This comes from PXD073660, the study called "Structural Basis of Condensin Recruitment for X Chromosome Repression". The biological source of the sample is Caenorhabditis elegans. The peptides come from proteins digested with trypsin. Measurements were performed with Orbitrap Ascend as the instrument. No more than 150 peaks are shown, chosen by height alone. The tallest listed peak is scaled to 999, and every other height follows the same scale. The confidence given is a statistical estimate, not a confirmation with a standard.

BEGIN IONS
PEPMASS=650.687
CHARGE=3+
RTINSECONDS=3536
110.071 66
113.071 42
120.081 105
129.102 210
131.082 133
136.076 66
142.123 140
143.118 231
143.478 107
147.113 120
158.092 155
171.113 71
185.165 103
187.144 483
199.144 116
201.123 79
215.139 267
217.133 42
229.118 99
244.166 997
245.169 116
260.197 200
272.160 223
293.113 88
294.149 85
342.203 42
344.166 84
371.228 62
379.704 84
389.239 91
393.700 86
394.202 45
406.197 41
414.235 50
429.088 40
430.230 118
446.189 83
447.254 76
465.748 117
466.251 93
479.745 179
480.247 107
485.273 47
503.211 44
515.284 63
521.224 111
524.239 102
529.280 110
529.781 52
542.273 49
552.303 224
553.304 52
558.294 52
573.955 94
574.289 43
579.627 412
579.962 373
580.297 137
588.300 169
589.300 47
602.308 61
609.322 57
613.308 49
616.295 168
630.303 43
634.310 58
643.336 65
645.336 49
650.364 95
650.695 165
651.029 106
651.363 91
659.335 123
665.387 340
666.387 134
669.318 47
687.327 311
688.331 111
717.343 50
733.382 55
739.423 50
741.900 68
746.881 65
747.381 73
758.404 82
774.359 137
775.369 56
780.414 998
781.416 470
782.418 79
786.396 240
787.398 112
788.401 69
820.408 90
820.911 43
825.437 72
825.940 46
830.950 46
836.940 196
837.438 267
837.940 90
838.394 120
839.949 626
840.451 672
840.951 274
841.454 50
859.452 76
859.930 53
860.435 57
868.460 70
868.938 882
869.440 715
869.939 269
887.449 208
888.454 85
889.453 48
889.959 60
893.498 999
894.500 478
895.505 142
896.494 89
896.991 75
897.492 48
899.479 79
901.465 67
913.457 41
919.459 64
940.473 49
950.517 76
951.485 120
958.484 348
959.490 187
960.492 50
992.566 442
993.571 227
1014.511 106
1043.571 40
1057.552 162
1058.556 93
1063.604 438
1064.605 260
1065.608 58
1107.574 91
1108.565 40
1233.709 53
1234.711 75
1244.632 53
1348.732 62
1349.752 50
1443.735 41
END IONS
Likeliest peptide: TISDK[Carbamidomethyl]DGIAVIDLYELK - 35% or TISD[Carbamidomethyl]KDGIAVIDLYELK - 15% or [Carbamidomethyl]-TISDKDGIAVIDLYELK - 10% or something else - 40%
Assignments for the first candidate: [(129.102, "y1-18"), (136.076, "immonium Y"), (143.118, "int. GI-28"), (147.113, "y1"), (171.113, "int. GI"), (187.144, "a2"), (201.123, "int. IS"), (215.139, "b2"), (229.118, "int. ID"), (260.197, "y2"), (293.113, "int. YE"), (342.203, "int. IDL"), (371.228, "y3-18"), (389.239, "y3"), (406.197, "int. LYE"), (447.254, "y7^2+"), (479.745, "b9^2+"), (480.247, "b9^2+ iso1"), (503.211, "int. SDK[Carbamidomethyl]D"), (521.224, "int. DLYE"), (529.280, "b10^2+"), (529.781, "b10^2+ iso1"), (552.303, "y4"), (553.304, "y4 iso1"), (602.308, "b5"), (643.336, "b12^2+"), (665.387, "y5"), (666.387, "y5 iso1"), (717.343, "b6"), (774.359, "b7"), (775.369, "b7 iso1"), (780.414, "y6"), (781.416, "y6 iso1"), (782.418, "y6 iso2"), (859.452, "y15-18^2+"), (868.460, "y15^2+"), (887.449, "b8"), (888.454, "b8 iso1"), (889.453, "b8 iso2"), (893.498, "y7"), (894.500, "y7 iso1"), (895.505, "y7 iso2"), (940.473, "b9-18"), (958.484, "b9"), (959.490, "b9 iso1"), (960.492, "b9 iso2"), (992.566, "y8"), (993.571, "y8 iso1"), (1057.552, "b10"), (1058.556, "b10 iso1"), (1063.604, "y9"), (1064.605, "y9 iso1"), (1065.608, "y9 iso2"), (1233.709, "y11"), (1234.711, "y11 iso1"), (1348.732, "y12")]